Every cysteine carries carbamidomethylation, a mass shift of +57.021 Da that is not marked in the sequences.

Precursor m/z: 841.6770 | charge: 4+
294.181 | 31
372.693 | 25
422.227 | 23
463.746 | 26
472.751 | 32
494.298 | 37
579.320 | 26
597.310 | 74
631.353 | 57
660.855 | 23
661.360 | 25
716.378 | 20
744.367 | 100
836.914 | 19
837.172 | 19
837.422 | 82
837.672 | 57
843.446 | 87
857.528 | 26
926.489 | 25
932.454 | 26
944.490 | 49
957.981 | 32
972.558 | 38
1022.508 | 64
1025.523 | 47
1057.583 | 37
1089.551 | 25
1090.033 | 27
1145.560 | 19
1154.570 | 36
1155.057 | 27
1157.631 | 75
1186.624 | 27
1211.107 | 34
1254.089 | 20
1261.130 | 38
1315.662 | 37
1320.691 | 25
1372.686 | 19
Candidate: RTPAGNFVTLEEGKGDLEEYGQDLLHTVFK
Est. probability: 0.99
Modified residues: none | Chemical formula: C150H231N39O49 | Monoisotopic mass: 3362.6783 Da | Matched intensity: 89% | Cleavages seen: 18 of 29 | Organism: Homo sapiens | Order not fixed by the main ion series: R1-N6, G15-D16, L17-E18, G21-Q22, T27-V28, F29-K30
Matched peaks:
y2 294.181
b7 2+ 372.693
b8 2+ 422.227
b9-H2O 2+ 463.746
b9 2+ 472.751
y4 494.298
y10 2+ 579.320
b6 597.310
y5 631.353
y11 2+ 660.855
y11 2+ isotope 661.360
y12-H2O 2+ 716.378
b7 744.367
b16 2+ 836.914
parent-H2O 4+ 837.172
parent-NH3 4+ 837.422
parent-NH3 4+ isotope 837.672
b8 843.446
y7 857.528
b9-H2O 926.489
y16 2+ 932.454
b9 944.490
b18 2+ 957.981
y8 972.558
b19 2+ 1022.508
b10 1057.583
y19 2+ 1089.551
y20-NH3 2+ 1145.560
y10 1157.631
b11 1186.624
b23 2+ 1254.089
y22 2+ 1261.130
b12 1315.662
y11 1320.691
b13 1372.686

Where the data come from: Biological source: Homo sapiens. Experimental condition: run type: fraction series; strain: MHCC97H; material: cells; health: hepatocellular carcinoma; method: Q Exactive, data-dependent LC-MS/MS; fraction: fraction 11. Acquired with HCD fragmentation.